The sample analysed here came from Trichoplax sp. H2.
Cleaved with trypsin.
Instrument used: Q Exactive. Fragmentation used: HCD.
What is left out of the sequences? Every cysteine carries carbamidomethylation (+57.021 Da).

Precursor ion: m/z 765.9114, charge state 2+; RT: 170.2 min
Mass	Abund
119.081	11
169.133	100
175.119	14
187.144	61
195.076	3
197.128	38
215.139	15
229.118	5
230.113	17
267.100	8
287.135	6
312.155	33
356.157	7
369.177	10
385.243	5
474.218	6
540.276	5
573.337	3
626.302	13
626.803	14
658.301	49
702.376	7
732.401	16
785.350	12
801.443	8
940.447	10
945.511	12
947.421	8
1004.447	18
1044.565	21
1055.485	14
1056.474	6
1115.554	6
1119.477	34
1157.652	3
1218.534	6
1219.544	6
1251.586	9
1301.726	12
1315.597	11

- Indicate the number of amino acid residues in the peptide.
  It has 15 residues.

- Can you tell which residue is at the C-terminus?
  R, arginine.

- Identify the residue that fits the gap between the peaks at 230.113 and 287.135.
  The gap equals 57.022 and corresponds to glycine (G), which has a residue mass of 57.021.

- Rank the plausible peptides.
  - TQGSIVNVSSVNGLR, probability 90%

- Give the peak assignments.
  y1 at 175.119, b2 at 230.113, b3 at 287.135, b4-H2O at 356.157, y7 at 732.401, y9 at 945.511, y10 at 1044.565, y11 at 1157.652, y13 at 1301.726
Probably mixed in: TIPVDGPYM[+15.9949]TYTR, 2+, precursor 765.37. Ions: b2 at 215.139, y4 at 540.276, y8 at 1004.447, y9 at 1119.477, y11 at 1315.597